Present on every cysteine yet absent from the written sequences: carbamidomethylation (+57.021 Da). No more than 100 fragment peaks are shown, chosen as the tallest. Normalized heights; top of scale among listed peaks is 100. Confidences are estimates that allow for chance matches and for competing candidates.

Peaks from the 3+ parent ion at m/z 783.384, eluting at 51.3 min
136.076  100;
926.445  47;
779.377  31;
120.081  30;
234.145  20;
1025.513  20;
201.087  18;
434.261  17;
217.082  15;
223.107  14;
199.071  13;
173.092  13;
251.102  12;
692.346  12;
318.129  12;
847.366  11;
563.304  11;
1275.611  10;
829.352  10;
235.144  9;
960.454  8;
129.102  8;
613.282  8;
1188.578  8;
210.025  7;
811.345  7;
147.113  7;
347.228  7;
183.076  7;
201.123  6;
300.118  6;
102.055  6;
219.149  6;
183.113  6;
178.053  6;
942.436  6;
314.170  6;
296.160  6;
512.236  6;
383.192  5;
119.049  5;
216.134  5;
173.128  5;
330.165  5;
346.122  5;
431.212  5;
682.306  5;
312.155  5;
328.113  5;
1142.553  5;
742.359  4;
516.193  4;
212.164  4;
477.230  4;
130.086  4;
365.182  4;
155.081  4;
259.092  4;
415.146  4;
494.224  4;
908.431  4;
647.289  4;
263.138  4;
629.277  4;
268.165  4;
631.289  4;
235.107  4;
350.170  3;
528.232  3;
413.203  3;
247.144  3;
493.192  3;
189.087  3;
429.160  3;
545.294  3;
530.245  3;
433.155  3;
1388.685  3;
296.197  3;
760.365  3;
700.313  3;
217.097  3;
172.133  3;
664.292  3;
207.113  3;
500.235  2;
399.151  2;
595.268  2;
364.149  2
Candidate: EALSETSELLSYVFSEESLSK (0.99)
Calculated mass: 2347.1319 Da
Bonds covered: 17 of 20
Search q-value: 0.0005
Order taken from the database: E1-A2, S4-E5, S7-E8
Labelled peaks: [(102.055, "a1"), (120.081, "imm F"), (129.102, "y1-H2O"), (130.086, "y1-NH3"), (136.076, "imm Y"), (147.113, "y1"), (173.092, "a2"), (173.128, "int(LS-CO)"), (183.076, "b2-H2O"), (183.113, "int(LS-H2O)"), (189.087, "int(TS)"), (199.071, "int(SE-H2O)"), (201.087, "b2"), (201.123, "int(LS)"), (207.113, "int(FS-CO)"), (216.134, "y2-H2O"), (217.082, "int(SE)"), (217.097, "int(FS-H2O)"), (219.149, "int(VF-CO)"), (223.107, "int(SY-CO)"), (234.145, "y2"), (235.107, "int(FS)"), (235.144, "int(YV-CO)"), (247.144, "int(VF)"), (251.102, "int(SY)"), (259.092, "int(EE)"), (263.138, "int(YV)"), (296.160, "b3-H2O"), (300.118, "int(SET-H2O)"), (312.155, "int(LSE-H2O)"), (314.170, "b3"), (318.129, "int(SET)"), (328.113, "int(SEE-H2O)"), (330.165, "int(LSE)"), (346.122, "int(SEE)"), (347.228, "y3"), (350.170, "int(SYV)"), (364.149, "int(FSE)"), (383.192, "b4-H2O"), (431.212, "int(LSET)"), (433.155, "int(SEES)"), (434.261, "y4"), (493.192, "int(FSEE)"), (512.236, "b5-H2O"), (530.245, "b5"), (545.294, "y5-H2O"), (563.304, "y5"), (613.282, "b6-H2O"), (631.289, "b6"), (692.346, "y6"), (700.313, "b7-H2O"), (779.377, "y7"), (829.352, "b8-H2O"), (847.366, "b8"), (908.431, "y8-H2O"), (926.445, "y8"), (942.436, "b9-H2O"), (960.454, "b9"), (1025.513, "y9"), (1142.553, "b11-H2O"), (1188.578, "y10"), (1275.611, "y11"), (1388.685, "y12")]

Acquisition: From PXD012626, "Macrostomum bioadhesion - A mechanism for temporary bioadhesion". Sample: Macrostomum lignano. Sample conditions: strain: DV1; material: adhesive footprints. The proteins had been digested by trypsin. Tandem mass spectra were obtained on Q Exactive by means of HCD fragmentation.